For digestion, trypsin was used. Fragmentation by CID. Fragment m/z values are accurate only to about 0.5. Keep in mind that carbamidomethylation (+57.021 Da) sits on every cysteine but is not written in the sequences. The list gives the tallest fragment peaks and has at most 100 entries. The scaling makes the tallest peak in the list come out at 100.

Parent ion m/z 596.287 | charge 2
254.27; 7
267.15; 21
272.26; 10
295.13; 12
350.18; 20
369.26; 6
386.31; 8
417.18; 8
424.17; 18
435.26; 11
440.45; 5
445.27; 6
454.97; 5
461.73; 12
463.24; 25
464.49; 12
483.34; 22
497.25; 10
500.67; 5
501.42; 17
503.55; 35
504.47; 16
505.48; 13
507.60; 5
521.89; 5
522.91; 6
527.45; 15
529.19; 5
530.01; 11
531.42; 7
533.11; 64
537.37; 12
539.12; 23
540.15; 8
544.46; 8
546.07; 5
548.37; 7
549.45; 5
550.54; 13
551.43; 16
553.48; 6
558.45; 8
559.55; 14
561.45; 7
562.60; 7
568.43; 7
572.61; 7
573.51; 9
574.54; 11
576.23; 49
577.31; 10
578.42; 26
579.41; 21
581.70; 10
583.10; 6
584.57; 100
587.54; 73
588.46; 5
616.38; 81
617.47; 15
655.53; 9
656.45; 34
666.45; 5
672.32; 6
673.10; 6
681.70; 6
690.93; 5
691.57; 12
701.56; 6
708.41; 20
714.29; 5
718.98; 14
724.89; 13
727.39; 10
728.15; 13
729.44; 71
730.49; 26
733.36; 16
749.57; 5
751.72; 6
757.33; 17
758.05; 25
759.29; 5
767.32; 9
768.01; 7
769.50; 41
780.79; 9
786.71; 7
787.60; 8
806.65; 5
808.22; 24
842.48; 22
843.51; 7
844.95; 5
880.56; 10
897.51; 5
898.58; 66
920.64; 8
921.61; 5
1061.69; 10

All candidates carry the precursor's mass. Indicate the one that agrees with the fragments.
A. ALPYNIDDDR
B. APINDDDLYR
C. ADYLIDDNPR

C, that is, ADYLIDDNPR.

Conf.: 99%
Matched peaks:
254.27	y2-H2O+
272.26	y2+
350.18	b3+
369.26	y3-NH3+
386.31	y3+
435.26	a4+
445.27	b4-H2O+
463.24	b4+
501.42	y4+
503.55	y8++
548.37	a5+
576.23	b5+
577.31	b5+ M+1
587.54	parent-H2O++
616.38	y5+
617.47	y5+ M+1
729.44	y6+
730.49	y6+ M+1
842.48	y7+
843.51	y7+ M+1